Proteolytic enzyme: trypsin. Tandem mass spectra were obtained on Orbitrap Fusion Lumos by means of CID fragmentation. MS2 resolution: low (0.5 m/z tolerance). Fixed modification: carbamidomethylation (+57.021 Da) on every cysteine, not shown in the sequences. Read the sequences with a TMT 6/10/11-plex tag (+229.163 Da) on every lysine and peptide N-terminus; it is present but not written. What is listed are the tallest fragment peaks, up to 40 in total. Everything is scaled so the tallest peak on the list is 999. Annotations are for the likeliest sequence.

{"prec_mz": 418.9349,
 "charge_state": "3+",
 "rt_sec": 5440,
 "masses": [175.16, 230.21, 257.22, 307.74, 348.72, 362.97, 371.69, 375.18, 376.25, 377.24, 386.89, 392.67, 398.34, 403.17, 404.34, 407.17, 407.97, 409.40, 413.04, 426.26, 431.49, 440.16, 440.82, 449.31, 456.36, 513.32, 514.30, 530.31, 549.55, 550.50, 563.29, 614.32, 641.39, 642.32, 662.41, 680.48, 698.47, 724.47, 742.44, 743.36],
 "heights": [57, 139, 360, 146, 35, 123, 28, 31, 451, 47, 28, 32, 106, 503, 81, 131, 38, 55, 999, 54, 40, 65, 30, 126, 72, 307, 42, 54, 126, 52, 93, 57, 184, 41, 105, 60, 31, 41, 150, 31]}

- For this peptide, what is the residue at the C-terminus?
  Lysine, written K.

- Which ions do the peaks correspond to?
  - y1 +K, 376.25
- y3 +TH, 614.32
- y3(2+), 307.74
- b2 +LL, 456.36
- b4 +GQ, 641.39
- b6(2+) +TH, 440.16
- y2(2+) or b3(2+), 257.22
- b5-H2O(2+) or y4-H2O(2+), 362.97
- y2 or b3, 513.32
- y4 or b5, 742.44
- prec-H2O(3+), 413.04
- y1+i, 377.24
- b4+i, 642.32

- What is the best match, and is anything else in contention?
  * LLGQTHK (confident, 99%)

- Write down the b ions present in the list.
  b2, b4 and b6.